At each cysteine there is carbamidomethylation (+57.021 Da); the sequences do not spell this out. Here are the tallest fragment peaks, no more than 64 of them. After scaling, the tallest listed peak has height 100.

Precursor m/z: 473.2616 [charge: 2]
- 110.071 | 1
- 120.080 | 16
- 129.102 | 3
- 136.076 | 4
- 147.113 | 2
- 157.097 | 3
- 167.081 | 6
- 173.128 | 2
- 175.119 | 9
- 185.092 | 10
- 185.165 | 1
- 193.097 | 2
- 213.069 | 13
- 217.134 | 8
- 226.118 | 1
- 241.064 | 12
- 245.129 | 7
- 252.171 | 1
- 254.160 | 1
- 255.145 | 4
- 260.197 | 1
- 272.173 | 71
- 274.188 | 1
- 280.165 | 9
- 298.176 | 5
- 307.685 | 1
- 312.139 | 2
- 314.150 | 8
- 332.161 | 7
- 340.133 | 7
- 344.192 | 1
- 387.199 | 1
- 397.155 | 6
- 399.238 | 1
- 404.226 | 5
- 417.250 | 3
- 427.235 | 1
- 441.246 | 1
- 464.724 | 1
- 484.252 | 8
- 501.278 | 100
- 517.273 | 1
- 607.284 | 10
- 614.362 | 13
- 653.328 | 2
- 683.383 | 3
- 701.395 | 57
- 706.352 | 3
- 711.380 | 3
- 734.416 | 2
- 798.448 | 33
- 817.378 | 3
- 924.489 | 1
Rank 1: FPSLPGATR [0.99]
PTMs: none
Formula: C43H68N12O12
Matched intensity: 65%
Source protein: Uncharacterized protein (g.20558, A0A1B6FDH6)
Location: 89-97
Observed mass: 944.509 Da
Interpreted peaks: y5 at 501.28 | y7 at 701.40 | y8 at 798.45 | immonium F at 120.08 | y6 at 614.36 | int. PS at 185.09 | int. PSL-H2O at 280.17 | y1 at 175.12 | a2 at 217.13 | b3-H2O at 314.15 | y5-NH3 at 484.25 | b2 at 245.13 | b3 at 332.16 | int. PS-H2O at 167.08 | y4 at 404.23 | int. PSL at 298.18 | int. PS-CO at 157.10 | y7-H2O at 683.38 | y6²⁺ at 307.69 | y4-NH3 at 387.20 | int. PGA at 226.12 | b4-H2O at 427.24

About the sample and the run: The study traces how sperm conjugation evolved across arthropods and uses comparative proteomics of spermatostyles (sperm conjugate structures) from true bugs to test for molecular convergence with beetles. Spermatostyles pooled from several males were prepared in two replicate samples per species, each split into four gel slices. Recorded for this sample: organism: Cuerna striata; material: spermatostyles (pooled from several males); extract: SDS-PAGE gel slice, in-gel tryptic digest; fraction: gel slice 4. Digested with trypsin. Acquisition was done on Orbitrap Fusion Lumos.